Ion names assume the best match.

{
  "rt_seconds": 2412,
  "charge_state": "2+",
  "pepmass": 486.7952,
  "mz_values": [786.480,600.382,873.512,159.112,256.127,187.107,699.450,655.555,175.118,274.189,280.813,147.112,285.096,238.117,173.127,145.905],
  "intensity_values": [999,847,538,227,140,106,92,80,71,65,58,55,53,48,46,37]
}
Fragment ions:
ion	m/z
a2	159.11
y1	175.12
b2	187.11
b3-H2O	256.13
y5	600.38
y6	699.45
y7	786.48
y8	873.51
Sequence: VSSVLQAIR (high, 99%)
Mods: none | Elemental formula: C42H77N13O13 | Error: -0.5 ppm | Intensity explained: 87% | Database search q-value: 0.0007 | Order not fixed by the main ion series: L5-I8

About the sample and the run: The biological source of the sample is Arabidopsis thaliana. Protease used: trypsin.